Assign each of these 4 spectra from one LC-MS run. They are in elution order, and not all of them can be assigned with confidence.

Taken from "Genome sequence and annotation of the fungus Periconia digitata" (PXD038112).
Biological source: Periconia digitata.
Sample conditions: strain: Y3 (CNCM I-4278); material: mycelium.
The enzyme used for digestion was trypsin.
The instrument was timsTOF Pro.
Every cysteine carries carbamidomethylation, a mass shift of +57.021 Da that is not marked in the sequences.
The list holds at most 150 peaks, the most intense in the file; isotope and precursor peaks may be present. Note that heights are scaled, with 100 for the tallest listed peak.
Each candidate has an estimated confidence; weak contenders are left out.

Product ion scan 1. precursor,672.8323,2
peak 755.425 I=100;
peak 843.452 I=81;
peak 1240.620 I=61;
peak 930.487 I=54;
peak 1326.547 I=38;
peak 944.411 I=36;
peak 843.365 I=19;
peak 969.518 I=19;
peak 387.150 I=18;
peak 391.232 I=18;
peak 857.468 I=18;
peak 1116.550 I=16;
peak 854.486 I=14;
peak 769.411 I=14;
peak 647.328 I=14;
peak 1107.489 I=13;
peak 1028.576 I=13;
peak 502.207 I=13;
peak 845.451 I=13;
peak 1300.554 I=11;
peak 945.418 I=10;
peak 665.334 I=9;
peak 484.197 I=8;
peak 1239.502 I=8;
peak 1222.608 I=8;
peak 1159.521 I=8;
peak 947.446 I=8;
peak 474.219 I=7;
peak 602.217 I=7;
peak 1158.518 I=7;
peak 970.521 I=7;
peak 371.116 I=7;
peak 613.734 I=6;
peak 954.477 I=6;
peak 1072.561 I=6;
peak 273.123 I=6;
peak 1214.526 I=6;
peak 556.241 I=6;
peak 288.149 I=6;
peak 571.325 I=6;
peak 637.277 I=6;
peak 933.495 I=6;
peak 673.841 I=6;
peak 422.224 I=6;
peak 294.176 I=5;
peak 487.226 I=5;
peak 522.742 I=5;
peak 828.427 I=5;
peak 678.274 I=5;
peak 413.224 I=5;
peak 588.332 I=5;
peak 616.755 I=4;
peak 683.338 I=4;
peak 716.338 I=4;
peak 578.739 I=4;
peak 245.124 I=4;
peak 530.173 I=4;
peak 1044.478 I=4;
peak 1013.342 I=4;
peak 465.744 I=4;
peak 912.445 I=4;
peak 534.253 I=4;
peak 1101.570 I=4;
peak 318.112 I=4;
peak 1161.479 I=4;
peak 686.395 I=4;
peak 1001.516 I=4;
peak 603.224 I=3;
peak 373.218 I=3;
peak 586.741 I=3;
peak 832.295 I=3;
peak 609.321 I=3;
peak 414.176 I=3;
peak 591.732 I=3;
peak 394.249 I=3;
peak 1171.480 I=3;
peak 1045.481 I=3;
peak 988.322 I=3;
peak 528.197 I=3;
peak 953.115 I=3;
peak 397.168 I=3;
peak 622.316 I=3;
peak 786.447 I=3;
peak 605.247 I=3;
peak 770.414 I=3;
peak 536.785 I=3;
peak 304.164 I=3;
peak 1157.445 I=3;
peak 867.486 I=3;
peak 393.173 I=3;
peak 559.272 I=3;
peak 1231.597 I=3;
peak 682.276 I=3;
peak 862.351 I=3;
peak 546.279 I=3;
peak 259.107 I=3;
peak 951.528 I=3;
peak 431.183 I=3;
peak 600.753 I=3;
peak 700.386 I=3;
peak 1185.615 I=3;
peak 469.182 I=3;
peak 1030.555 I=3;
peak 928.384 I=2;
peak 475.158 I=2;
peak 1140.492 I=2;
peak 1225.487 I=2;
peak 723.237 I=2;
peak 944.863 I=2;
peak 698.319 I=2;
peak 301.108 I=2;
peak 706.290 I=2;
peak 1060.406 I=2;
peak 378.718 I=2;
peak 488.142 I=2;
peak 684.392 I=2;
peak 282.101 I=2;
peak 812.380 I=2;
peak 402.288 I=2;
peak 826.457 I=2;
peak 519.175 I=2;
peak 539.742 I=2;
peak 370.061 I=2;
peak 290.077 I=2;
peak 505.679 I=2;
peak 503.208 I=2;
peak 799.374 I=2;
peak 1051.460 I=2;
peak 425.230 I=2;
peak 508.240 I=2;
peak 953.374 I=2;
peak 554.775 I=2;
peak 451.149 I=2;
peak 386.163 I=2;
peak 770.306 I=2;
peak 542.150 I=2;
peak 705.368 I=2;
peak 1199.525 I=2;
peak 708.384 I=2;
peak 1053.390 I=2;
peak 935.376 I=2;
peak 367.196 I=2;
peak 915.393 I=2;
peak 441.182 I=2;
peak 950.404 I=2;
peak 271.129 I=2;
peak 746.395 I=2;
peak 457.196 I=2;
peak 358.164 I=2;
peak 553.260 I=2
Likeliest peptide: LDDASPVTLEER, secure
Fragment ions: 304.164: y2, 546.279: y4, 647.328: y5, 746.395: y6, 843.452: y7, 422.224: y7++, 930.487: y8, 465.744: y8++, 1001.516: y9, 1116.550: y10, 1231.597: y11, 502.207: b5, 698.319: b7, 799.374: b8, 912.445: b9, 413.224: y7-H2O++, 1214.526: y11-NH3, 397.168: b4-H2O, 484.197: b5-H2O, 474.219: a5, 503.208: b5 isotope

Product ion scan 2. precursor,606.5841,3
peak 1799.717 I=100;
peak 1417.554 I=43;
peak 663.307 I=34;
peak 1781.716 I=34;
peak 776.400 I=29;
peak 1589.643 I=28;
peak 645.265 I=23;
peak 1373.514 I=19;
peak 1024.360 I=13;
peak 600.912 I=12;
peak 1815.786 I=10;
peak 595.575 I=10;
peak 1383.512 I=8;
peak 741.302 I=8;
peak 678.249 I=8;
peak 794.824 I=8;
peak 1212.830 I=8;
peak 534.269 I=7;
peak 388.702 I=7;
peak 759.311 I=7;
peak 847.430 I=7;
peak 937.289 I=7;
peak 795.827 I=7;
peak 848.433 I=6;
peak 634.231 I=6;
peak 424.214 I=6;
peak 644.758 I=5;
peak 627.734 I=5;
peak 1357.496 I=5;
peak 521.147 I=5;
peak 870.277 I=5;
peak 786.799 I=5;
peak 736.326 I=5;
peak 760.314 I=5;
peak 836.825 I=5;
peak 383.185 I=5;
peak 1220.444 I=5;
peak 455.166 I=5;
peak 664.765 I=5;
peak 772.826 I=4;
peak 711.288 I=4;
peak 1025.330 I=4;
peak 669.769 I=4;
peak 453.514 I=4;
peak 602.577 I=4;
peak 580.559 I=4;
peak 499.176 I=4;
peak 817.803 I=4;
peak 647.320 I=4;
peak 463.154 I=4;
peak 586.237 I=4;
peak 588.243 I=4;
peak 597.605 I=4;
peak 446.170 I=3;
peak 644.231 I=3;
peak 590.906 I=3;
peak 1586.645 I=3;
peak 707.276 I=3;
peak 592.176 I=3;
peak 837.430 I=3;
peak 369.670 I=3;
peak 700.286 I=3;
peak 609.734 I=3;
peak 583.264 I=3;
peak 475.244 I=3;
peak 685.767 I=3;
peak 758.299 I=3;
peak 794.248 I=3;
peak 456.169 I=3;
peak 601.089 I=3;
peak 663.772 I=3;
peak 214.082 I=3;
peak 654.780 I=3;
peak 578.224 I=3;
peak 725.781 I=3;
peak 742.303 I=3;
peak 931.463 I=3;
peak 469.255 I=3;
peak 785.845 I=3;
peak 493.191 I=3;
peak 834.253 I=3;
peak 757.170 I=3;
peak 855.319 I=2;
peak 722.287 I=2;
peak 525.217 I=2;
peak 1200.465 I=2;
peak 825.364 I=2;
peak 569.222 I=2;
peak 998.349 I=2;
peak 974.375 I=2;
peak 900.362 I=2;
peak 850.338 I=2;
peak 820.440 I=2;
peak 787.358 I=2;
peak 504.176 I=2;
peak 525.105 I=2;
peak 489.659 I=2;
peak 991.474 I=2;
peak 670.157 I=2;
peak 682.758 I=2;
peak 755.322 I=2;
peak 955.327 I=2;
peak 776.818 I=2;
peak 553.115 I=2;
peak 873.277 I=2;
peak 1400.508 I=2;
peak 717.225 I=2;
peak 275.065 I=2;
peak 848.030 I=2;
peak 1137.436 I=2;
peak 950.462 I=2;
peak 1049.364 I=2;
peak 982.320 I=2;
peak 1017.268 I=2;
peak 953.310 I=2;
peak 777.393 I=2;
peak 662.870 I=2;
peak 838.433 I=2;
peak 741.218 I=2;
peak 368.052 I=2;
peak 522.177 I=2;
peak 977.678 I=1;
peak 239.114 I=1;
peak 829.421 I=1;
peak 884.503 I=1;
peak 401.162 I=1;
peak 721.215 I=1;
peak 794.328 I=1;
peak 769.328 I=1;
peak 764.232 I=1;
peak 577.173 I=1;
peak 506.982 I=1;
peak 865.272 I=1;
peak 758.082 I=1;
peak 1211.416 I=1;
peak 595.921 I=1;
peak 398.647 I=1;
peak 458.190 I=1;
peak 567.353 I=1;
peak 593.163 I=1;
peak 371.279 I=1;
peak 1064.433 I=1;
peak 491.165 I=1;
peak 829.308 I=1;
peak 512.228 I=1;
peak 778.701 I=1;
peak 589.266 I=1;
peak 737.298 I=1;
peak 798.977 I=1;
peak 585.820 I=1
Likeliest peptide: ETAVEAESTALECNLK + an iron(III) ion in place of three protons (+52.911 Da) (site open), uncertain
Fragment ions: 534.269: y4, 663.307: y5, 776.400: y6, 388.702: y6++, 847.430: y7, 424.214: y7++, 644.758: y11++, 1417.554: y12, 794.328: y14++, 870.277: b8, 829.421: y7-H2O, 931.463: y8-NH3, 1200.465: y10-NH3, 1400.508: y12-NH3, 700.286: y12-H2O++, 383.185: b4-H2O, 512.228: b5-H2O, 583.264: b6-H2O, 953.310: b9-H2O, 1024.360: b10-H2O, 1137.436: b11-H2O, 600.912: precursor-NH3+++, 848.433: y7 isotope

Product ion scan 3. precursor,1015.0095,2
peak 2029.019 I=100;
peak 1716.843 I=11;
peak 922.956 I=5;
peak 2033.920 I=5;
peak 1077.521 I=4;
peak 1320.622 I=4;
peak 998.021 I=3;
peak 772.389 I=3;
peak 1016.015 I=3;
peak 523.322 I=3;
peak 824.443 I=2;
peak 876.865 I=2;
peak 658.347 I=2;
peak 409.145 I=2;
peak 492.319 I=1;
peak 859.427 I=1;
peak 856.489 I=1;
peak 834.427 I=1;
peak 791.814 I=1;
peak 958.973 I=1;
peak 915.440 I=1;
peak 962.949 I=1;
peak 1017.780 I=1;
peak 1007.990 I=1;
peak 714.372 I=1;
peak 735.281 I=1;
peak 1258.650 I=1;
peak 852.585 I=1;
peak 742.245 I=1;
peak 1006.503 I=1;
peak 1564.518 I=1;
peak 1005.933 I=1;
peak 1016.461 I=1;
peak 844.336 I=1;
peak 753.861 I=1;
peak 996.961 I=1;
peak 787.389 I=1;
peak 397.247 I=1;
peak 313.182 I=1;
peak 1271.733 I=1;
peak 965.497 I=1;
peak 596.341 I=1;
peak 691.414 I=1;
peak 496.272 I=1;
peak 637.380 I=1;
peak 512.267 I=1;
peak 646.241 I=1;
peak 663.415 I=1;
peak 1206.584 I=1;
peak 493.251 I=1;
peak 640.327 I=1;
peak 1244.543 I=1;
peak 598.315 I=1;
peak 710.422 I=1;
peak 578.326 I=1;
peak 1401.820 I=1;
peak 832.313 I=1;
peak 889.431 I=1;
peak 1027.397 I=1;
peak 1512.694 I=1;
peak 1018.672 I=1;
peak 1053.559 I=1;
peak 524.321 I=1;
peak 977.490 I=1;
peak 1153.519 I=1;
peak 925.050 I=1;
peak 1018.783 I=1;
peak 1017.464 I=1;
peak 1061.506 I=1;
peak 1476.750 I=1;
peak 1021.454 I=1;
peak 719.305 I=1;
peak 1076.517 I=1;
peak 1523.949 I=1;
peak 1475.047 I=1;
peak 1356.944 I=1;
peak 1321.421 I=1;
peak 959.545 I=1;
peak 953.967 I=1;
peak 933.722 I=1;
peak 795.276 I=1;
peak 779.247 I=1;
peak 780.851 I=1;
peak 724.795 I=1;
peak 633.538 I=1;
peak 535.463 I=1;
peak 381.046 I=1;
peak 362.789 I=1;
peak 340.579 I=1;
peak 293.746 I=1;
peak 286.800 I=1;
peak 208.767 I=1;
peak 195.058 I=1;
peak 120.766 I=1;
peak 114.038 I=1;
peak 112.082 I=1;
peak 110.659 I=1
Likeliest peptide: IAQPLSVDQTGFNPSEVAR, probable
Fragment ions: 658.347: y6, 772.389: y7, 1077.521: y10, 1320.622: y12, 753.861: y14++, 1716.843: y16, 922.956: y17++, 313.182: b3, 523.322: b5, 824.443: b8, 1053.559: b10, 640.327: y6-H2O, 691.414: b7-H2O, 1006.503: precursor-NH3++, 2029.019: precursor, 512.267: internal PLSVD, 524.321: b5 isotope

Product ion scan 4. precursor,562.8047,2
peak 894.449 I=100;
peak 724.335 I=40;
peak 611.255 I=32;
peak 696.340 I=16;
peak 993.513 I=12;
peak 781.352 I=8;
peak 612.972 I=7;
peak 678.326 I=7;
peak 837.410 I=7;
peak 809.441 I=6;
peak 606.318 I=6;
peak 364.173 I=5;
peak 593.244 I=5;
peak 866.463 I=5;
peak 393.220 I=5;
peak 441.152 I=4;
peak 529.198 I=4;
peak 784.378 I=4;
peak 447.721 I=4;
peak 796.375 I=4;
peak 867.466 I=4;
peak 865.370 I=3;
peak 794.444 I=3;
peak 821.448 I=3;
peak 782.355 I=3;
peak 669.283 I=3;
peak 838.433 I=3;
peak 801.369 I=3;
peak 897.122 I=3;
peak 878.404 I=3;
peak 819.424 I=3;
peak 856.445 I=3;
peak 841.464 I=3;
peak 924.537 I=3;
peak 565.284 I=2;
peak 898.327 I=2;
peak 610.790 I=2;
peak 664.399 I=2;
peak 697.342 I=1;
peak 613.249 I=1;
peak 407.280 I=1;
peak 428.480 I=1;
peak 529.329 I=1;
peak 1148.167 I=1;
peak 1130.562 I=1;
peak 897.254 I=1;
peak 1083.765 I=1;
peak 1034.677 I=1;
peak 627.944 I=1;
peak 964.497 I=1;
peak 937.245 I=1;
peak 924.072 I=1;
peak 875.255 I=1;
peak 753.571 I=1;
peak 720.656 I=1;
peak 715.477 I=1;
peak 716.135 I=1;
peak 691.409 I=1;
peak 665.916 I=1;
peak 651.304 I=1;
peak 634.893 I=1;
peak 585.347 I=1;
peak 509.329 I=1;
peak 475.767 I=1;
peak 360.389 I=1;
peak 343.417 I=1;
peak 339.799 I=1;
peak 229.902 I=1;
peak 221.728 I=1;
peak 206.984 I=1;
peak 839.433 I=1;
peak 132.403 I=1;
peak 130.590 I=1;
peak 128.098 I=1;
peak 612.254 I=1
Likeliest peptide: HMDINLLGVL, uncertain
Fragment ions: 611.255: b5, 724.335: b6, 837.410: b7, 894.449: b8, 447.721: b8++, 993.513: b9, 593.244: b5-H2O, 819.424: b7-H2O, 696.340: a6, 612.254: b5 isotope, 697.342: a6 isotope